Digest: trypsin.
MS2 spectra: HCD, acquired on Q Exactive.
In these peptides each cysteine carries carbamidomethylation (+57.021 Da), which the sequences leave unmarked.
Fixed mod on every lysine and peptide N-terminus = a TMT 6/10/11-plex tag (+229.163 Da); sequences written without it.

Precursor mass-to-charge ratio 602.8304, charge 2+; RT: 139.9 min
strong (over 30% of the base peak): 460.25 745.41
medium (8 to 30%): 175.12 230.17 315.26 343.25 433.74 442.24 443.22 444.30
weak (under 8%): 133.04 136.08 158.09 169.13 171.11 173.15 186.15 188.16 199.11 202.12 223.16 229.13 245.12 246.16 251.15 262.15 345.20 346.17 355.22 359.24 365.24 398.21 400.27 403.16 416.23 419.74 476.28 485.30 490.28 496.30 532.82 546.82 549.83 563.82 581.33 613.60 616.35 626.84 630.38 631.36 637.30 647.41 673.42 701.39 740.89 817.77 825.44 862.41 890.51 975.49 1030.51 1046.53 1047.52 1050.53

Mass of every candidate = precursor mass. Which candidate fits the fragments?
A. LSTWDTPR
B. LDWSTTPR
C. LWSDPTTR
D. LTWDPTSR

Candidate D.

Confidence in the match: firm
Annotated peaks: y1-NH3 (158.09), int. PT-CO (171.11), y1 (175.12), int. PT (199.11), tag ion (230.17), y2-NH3 (245.12), y2 (262.15), a1 (315.26), b1 (343.25), y3-NH3 (346.17), int. TWD (403.16), y4-H2O (442.24), y4-NH3 (443.22), b2 (444.30), y4 (460.25), b3 (630.38), b4 (745.41), y7 (862.41)